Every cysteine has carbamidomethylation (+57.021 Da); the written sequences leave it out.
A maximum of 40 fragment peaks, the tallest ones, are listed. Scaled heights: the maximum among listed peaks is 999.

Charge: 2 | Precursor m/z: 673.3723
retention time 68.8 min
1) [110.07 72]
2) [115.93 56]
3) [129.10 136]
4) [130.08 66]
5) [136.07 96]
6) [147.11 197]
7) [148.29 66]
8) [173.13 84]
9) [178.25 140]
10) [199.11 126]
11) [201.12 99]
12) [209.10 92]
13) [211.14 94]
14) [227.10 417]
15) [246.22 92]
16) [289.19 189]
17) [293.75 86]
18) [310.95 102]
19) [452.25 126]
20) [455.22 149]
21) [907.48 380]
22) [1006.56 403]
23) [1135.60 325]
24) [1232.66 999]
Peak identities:
mz,ion
147.11,y1 +K
289.19,y3 +AA
452.25,y4 +Y
907.48,y8
1006.56,y9 +V
1135.60,y10 +E
1232.66,y11 +P
211.14,b2 +IP
129.10,y1-H2O
130.08,y1-NH3
201.12,y2-NH3
199.11,internal PE-CO
227.10,internal PE
455.22,internal PEVE
136.07,imm. Y
Match: IPEVENLVYAAK
Certainty: 99%
Next best: -
Modifications: none
Molecular formula: C62H100N14O19
Monoisotopic mass: 1344.7289 Da
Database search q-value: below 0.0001
Order not fixed by the main ion series: E5-V8

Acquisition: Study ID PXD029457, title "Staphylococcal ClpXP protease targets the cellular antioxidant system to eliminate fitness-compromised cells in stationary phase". The sample is from Staphylococcus aureus. 100 µg protein reduced (DTT), alkylated (iodoacetamide), trypsin digested, C18 cleaned; 500 ng on 50 cm PepMap C18 nanoLC, 155 min gradient; Orbitrap Fusion Lumos DDA, HCD, MS1 120k, MS2 30k. Proteins were proteolysed with trypsin. Instrument: Orbitrap Fusion Lumos.